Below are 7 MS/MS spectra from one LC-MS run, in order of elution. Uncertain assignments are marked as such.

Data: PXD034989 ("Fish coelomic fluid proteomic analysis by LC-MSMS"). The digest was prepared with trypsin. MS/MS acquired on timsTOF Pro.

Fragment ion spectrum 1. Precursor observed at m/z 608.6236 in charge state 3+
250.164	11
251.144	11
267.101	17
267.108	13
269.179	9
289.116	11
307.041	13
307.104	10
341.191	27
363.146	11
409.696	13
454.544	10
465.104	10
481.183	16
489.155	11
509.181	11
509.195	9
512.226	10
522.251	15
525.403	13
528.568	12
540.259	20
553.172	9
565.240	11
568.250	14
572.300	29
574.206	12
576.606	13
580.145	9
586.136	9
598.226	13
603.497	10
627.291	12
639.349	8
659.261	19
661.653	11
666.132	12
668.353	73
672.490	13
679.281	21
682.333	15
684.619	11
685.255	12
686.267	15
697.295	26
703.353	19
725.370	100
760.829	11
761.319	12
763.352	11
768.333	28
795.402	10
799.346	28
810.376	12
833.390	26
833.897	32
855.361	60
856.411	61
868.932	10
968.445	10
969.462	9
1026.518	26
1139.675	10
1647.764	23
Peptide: SAEMEHLGIMGPMVHGK - 99%
Peak labels: 341.19 = y3 | 668.35 = y6 | 725.37 = y7 | 856.41 = y8 | 1026.52 = y10 | 703.35 = y13++ | 833.39 = y15++ | 685.26 = b6 | 855.36 = b8 | 968.45 = b9 | 627.29 = b12++ | 1647.76 = y15-H2O | 833.90 = y15++ isotope

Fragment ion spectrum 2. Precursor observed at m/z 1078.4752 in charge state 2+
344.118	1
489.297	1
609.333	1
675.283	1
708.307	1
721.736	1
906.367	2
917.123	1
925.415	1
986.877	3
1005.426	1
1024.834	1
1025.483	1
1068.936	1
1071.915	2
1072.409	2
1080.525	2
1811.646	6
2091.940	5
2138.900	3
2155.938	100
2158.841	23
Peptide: NYM(+15.99)HIGIDAAELQMGDSM(+15.99)K - 30%; alternatively NYM(+15.99)HIGIDAAELQM(+15.99)GDSMK - 30%
Peak labels under the best match: 925.42 = y8 | 675.28 = b5 | 1005.43 = b18++ | 2155.94 = parent

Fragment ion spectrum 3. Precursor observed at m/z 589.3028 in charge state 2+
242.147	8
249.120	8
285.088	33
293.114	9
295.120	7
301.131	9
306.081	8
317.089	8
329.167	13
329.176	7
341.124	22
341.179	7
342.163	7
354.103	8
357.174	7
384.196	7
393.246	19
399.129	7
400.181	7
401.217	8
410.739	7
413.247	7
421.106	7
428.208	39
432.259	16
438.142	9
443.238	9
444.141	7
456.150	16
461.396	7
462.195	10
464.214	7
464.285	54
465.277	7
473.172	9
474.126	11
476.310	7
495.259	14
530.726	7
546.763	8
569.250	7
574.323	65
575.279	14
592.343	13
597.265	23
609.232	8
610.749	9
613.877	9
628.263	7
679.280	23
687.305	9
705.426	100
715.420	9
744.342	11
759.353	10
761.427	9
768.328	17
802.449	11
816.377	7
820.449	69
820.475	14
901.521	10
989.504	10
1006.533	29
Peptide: GNWDLQAFVK - 99%
Peak labels: 393.25 = y3 | 464.29 = y4 | 592.34 = y5 | 705.43 = y6 | 820.45 = y7 | 1006.53 = y8 | 473.17 = b4 | 802.45 = y7-H2O | 989.50 = y8-NH3 | 495.26 = y8-NH3++ | 341.12 = b3-NH3 | 456.15 = b4-NH3 | 768.33 = b7-NH3 | 242.15 = internal LQ | 357.17 = internal DLQ

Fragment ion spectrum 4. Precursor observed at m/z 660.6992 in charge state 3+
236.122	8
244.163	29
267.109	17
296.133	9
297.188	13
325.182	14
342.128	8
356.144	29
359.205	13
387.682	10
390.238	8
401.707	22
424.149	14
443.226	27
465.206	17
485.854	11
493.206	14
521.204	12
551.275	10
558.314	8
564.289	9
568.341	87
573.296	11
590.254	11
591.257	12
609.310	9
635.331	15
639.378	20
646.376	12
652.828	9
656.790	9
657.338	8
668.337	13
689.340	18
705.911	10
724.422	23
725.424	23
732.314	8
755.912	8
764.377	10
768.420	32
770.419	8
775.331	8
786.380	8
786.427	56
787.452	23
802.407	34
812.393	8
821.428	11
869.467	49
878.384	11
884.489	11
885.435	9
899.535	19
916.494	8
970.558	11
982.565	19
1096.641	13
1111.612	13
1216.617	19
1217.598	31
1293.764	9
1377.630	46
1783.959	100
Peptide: none found

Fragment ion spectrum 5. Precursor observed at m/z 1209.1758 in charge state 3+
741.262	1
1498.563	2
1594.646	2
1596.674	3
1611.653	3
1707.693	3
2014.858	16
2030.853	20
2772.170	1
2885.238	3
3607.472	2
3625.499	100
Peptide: SGHGQVAFM(+15.99)C(+57.02)YDEIPPSEMQSYQLLC(+57.02)M(+15.99)DGSR - 60%
Peak labels: 741.26 = y6 | 2014.86 = y17 | 1498.56 = b13 | 1611.65 = b14 | 2772.17 = b24 | 2885.24 = b25 | 1596.67 = b27++ | 1594.65 = b14-NH3 | 3625.50 = parent

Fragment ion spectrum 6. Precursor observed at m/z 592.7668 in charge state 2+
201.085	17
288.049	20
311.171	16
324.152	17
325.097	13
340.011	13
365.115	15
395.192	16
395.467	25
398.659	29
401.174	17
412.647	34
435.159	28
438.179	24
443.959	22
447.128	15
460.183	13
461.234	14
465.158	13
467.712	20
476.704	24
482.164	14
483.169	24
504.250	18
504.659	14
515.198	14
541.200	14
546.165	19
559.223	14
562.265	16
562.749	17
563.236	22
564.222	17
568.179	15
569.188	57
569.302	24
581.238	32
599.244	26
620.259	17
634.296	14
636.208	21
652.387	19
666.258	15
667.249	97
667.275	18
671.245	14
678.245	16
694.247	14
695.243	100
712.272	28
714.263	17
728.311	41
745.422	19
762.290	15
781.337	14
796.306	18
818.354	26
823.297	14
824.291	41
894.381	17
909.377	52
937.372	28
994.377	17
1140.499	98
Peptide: no reliable match

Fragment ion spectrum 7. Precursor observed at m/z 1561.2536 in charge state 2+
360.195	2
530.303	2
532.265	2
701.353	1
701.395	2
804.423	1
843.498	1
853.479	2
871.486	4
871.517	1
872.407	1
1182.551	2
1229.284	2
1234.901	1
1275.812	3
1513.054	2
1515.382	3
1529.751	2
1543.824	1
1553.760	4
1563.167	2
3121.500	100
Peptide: M(+15.99)VILDIGLPTGFEPENSDLEMLTNSVDR - 60%
Peak labels: 804.42 = y7 | 1182.55 = y21++ | 360.20 = b3 | 701.40 = b6 | 871.49 = b8 | 853.48 = b8-H2O | 843.50 = a8 | 3121.50 = parent